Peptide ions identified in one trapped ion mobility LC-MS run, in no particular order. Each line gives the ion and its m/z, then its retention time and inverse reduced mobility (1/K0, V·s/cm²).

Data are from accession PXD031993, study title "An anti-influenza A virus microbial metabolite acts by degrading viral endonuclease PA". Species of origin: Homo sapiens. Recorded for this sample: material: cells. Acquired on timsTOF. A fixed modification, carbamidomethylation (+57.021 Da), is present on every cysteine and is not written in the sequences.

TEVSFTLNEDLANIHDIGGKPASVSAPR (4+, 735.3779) RT 61.5 min; 1/K0 = 1.008
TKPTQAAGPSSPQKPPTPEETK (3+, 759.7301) RT 10.5 min; 1/K0 = 0.954
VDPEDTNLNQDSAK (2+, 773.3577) RT 16.9 min; 1/K0 = 1.002
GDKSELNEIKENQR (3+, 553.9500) RT 10.4 min; 1/K0 = 0.839
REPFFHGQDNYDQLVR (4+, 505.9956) RT 39.2 min; 1/K0 = 0.822
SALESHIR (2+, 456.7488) RT 10.1 min; 1/K0 = 0.817
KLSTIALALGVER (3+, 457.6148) RT 53.5 min; 1/K0 = 0.812
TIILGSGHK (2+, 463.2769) RT 14.8 min; 1/K0 = 0.845
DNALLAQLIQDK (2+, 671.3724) RT 72.2 min; 1/K0 = 0.998
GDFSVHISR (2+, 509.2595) RT 25.3 min; 1/K0 = 0.858
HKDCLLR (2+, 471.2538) RT 7.8 min; 1/K0 = 0.838
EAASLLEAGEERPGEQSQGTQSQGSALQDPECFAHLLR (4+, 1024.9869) RT 65.8 min; 1/K0 = 1.021
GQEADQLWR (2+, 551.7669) RT 31.3 min; 1/K0 = 0.876
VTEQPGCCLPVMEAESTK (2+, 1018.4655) RT 44.5 min; 1/K0 = 1.176
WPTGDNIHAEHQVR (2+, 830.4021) RT 18.7 min; 1/K0 = 1.050
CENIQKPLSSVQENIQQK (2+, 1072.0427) RT 32.5 min; 1/K0 = 1.203
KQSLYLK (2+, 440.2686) RT 12.5 min; 1/K0 = 0.821
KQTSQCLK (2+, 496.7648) RT 5.0 min; 1/K0 = 0.827
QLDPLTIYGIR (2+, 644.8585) RT 68.9 min; 1/K0 = 0.929
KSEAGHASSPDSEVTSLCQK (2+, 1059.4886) RT 15.1 min; 1/K0 = 1.164
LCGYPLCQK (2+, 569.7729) RT 28.8 min; 1/K0 = 0.894
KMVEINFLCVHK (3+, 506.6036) RT 47.2 min; 1/K0 = 0.795
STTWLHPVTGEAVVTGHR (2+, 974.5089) RT 39.7 min; 1/K0 = 1.145
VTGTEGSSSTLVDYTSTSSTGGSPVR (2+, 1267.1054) RT 39.4 min; 1/K0 = 1.309
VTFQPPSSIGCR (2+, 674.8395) RT 40.6 min; 1/K0 = 0.966
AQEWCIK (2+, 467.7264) RT 28.4 min; 1/K0 = 0.815
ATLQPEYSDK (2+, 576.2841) RT 17.3 min; 1/K0 = 0.913
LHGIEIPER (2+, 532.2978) RT 30.0 min; 1/K0 = 0.855
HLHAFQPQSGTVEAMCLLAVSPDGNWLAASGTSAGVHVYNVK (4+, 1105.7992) RT 77.3 min; 1/K0 = 1.311
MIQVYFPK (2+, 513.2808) RT 54.3 min; 1/K0 = 0.856
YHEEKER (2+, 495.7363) RT 2.0 min; 1/K0 = 0.842
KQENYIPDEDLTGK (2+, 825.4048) RT 31.1 min; 1/K0 = 1.049
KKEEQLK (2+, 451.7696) RT 2.0 min; 1/K0 = 0.802
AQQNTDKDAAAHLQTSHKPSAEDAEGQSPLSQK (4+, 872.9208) RT 17.0 min; 1/K0 = 1.010
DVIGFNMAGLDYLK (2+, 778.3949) RT 82.6 min; 1/K0 = 1.038
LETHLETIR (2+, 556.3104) RT 23.2 min; 1/K0 = 0.903
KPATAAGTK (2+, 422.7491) RT 1.9 min; 1/K0 = 0.775
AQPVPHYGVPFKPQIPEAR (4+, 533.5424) RT 46.4 min; 1/K0 = 0.910
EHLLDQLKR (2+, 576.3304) RT 22.5 min; 1/K0 = 0.926
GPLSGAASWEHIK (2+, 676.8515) RT 38.9 min; 1/K0 = 1.018
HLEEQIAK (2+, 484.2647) RT 9.2 min; 1/K0 = 0.855
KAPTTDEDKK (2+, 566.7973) RT 2.0 min; 1/K0 = 0.849
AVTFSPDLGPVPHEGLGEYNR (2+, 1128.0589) RT 57.1 min; 1/K0 = 1.229
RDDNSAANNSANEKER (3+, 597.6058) RT 5.7 min; 1/K0 = 0.853
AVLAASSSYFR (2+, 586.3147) RT 41.7 min; 1/K0 = 0.917
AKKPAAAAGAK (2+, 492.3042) RT 2.0 min; 1/K0 = 0.827
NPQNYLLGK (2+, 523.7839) RT 31.3 min; 1/K0 = 0.884
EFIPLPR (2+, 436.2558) RT 51.4 min; 1/K0 = 0.795
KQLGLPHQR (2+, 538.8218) RT 8.6 min; 1/K0 = 0.890
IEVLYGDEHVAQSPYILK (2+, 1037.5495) RT 56.7 min; 1/K0 = 1.263
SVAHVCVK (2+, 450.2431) RT 8.3 min; 1/K0 = 0.817
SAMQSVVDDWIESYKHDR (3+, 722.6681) RT 69.3 min; 1/K0 = 0.914
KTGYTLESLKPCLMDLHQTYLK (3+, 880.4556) RT 58.6 min; 1/K0 = 1.008
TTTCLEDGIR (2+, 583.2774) RT 23.9 min; 1/K0 = 0.890
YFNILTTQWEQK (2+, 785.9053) RT 69.4 min; 1/K0 = 1.067
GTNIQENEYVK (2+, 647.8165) RT 19.7 min; 1/K0 = 0.957
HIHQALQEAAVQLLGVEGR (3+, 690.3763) RT 58.4 min; 1/K0 = 0.976
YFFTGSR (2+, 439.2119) RT 33.7 min; 1/K0 = 0.797
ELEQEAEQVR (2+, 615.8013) RT 18.3 min; 1/K0 = 0.920
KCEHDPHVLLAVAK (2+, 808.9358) RT 22.3 min; 1/K0 = 1.092
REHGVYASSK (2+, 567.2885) RT 6.2 min; 1/K0 = 0.857
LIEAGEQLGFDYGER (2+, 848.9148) RT 55.3 min; 1/K0 = 1.079
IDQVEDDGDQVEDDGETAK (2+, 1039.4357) RT 20.7 min; 1/K0 = 1.171
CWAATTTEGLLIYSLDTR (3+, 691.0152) RT 81.6 min; 1/K0 = 0.982
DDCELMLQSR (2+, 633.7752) RT 34.6 min; 1/K0 = 0.928
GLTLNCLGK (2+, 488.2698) RT 37.9 min; 1/K0 = 0.841